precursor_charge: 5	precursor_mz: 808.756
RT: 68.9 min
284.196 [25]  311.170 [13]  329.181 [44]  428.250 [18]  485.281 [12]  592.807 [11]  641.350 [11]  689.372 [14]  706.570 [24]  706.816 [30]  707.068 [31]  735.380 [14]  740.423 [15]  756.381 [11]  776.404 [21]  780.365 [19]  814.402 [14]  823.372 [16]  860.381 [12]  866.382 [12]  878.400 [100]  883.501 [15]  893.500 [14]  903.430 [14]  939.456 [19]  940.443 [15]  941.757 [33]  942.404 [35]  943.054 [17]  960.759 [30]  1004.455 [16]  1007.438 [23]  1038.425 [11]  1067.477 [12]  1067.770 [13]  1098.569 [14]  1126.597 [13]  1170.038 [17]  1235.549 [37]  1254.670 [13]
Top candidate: SAVAVYSYSCEGPEEESEDDSHLEGRDPDIWHVGFK (0.90)
Modified residues: none
Formula: C175H251N45O64S
Explained intensity: 29%
Backbone bonds with an ion: 9 of 35
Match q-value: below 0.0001
From protein: Alpha-ketoglutarate-dependent dioxygenase FTO (FTO, Q9C0B1)
Location: 240-275
Organism: Homo sapiens
Observed mass: 4038.744 Da
Order taken from the database: S1-A4, Y6-E11, P13-E14, S17-R26, P28-K36
Marked peaks: 311.170 (b4-H2O), 329.181 (b4), 428.250 (b5), 756.381 (y6-NH3), 780.365 (y20^3), 823.372 (y21^3), 866.382 (y22^3), 941.757 (y24^3), 943.054 (b26^3), 960.759 (y25^3), 1098.569 (y9), 1170.038 (y20^2)
Likely also present: AVLVDLEPGTM[Oxidation]DSVR (2+), giving 284.196 (b3), 878.400 (y8), 1007.438 (y9), 1235.549 (y11)

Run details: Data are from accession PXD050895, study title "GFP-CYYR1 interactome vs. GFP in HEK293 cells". The sample under study is from Homo sapiens. Sample conditions: strain: HEK293; material: cell lysate; extract: GFP-Trap affinity pull-down. The protease used was trypsin. Instrument: Q Exactive HF-X, HCD.